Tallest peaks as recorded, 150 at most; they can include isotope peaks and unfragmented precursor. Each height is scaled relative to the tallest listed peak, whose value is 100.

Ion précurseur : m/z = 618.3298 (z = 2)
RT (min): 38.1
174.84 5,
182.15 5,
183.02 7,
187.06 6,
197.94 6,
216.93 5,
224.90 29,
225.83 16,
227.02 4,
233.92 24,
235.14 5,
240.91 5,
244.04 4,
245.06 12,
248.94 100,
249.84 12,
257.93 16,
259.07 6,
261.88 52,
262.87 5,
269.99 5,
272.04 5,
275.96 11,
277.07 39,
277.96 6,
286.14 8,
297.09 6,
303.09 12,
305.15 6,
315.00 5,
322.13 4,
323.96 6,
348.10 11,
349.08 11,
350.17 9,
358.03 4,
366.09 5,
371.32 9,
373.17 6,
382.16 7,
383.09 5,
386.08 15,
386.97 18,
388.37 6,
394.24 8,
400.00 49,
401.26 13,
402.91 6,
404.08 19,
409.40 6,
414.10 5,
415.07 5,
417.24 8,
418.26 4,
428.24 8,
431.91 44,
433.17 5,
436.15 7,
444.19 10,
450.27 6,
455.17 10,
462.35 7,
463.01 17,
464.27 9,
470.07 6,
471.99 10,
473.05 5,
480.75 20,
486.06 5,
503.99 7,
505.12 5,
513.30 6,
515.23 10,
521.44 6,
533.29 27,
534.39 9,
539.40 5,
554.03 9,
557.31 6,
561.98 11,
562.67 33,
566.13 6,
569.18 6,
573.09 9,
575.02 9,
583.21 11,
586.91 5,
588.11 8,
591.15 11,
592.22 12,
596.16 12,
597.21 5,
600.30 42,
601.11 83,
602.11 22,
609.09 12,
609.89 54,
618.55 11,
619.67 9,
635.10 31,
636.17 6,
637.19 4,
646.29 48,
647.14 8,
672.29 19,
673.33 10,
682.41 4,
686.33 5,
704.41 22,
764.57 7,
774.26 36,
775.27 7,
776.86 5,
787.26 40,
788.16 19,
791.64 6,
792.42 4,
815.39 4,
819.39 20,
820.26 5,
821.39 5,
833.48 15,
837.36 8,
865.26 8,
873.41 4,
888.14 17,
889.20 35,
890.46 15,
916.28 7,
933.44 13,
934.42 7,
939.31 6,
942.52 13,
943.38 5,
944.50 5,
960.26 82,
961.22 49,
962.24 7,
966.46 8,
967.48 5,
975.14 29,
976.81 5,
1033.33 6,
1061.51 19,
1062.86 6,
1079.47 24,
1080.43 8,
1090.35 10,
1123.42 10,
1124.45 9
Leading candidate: RITTEAFNQR
How sure: confident, 99%
Alternative assignments: none close
Modifications: none; Cleavages seen: 9 of 9; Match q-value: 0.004; From protein: Ribosomal RNA small subunit methyltransferase A (rsmA, Q8XA14); Residues: 212-221; Taxon: Escherichia coli; Measured neutral mass: 1234.645 Da
Peak labels:
303.09	y2
417.24	y3
635.10	y5
865.26	y7
966.46	y8
1079.47	y9
269.99	b2
371.32	b3
471.99	b4
601.11	b5
672.29	b6
819.39	b7
933.44	b8
1061.51	b9
455.17	b4-NH3
583.21	b5-H2O
916.28	b8-NH3
444.19	a4
609.09	prec-H2O++
602.11	b5 isotope
636.17	y5 isotope
673.33	b6 isotope
820.26	b7 isotope
934.42	b8 isotope
967.48	y8 isotope
1080.43	y9 isotope

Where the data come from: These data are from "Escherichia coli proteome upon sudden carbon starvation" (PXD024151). Species sampled: Escherichia coli. Experimental condition: material: cells. The protease here was trypsin. Fragment spectra were generated by CID and measured on LTQ Orbitrap Elite. Low-resolution MS/MS; allow 0.5 m/z on fragment masses.